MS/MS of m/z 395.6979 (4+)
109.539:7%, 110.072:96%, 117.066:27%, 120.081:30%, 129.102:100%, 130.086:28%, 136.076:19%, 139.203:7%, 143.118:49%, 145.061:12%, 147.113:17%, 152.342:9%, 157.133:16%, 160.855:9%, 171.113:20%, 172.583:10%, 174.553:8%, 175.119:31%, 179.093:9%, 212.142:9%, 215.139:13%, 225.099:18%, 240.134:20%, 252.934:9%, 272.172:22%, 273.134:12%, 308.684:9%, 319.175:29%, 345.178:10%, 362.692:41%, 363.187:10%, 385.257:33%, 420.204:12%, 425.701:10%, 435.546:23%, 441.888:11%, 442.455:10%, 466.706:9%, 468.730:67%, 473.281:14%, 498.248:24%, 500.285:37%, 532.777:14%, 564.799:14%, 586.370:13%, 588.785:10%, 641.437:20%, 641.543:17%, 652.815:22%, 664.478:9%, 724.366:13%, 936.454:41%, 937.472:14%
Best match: SGLEEKPDSHDIPR - 99%
Modified residues: none; Chemical formula: C66H106N20O25; Theoretical neutral mass: 1578.7638 Da; Precursor error: -0.8 ppm; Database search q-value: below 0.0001; Precursor neutral mass: 1578.762 Da
Assignments:
mz,ion
110.072,imm(H)
117.066,a2
143.118,internal GL-CO
145.061,b2
171.113,internal GL
175.119,y1
225.099,internal SH
240.134,b3-H2O
272.172,y2
319.175,y5 2+
362.692,y6 2+
385.257,y3
420.204,y7 2+
468.730,y8 2+
498.248,y13 3+
500.285,y4
532.777,y9 2+
588.785,y10-NH3 2+
652.815,y11-H2O 2+
724.366,y6
936.454,y8

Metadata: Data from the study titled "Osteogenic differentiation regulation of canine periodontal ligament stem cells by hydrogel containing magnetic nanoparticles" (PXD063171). The sample derives from Canis lupus lupus. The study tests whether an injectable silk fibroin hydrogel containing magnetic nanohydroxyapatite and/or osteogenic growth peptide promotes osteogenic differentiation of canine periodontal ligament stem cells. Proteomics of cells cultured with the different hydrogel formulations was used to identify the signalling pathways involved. Experimental condition: material: periodontal ligament stem cells. The sample was digested using trypsin. The peptides were measured on Q Exactive.